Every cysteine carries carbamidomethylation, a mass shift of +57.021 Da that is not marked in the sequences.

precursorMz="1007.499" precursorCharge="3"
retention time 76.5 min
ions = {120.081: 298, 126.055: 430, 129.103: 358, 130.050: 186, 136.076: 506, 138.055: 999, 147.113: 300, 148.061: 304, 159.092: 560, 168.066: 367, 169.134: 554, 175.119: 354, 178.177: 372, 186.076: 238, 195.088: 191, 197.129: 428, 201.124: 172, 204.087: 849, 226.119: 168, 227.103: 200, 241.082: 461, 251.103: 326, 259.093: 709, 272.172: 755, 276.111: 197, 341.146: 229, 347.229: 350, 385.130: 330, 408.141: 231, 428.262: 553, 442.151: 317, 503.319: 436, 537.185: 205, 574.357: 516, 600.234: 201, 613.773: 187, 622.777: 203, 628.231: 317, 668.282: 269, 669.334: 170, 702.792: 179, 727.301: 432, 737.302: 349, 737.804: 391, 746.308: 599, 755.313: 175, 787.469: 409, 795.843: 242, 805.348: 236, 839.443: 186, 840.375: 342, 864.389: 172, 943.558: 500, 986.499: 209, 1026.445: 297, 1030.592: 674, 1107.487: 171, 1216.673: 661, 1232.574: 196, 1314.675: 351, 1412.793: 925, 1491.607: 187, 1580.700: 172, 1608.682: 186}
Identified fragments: y(1) 147.113, y(3) 347.229, y(5) 503.319, y(6) 574.357, y(8) 787.469, y(10) 943.558, y(11) 1030.592, y(12) 1216.673, y(14) 1412.793, b(3) 385.130, b(4) 442.151, b(5) 628.231, b(6) 727.301, b(9) 1026.445, b(12)^2 668.282, b(14)^2 755.313, b(15) 1608.682, y(1)-H2O 129.103, b(13)-H2O^2 702.792, b(14)-H2O 1491.607, b(14)-H2O^2 746.308, b(15)-H2O^2 795.843, a(5) 600.234, a(15) 1580.700, imm(W) 159.092
Match: SCHGWVLGEHGDSSVPVWSGVNVAGVSLK (confidence 99%)
Chemical formula: C133H202N38O41S
Theoretical neutral mass: 3019.4610 Da
Intensity explained: 42%
Bonds covered: 16 of 28
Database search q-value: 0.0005
Taxon: Mus musculus
Observed mass: 3019.475 Da

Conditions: Sample details: organism: Mus musculus; material: brain; treatment: hexosaminidase. Proteins were digested with trypsin. Fragmentation: HCD; instrument: Orbitrap Fusion Lumos.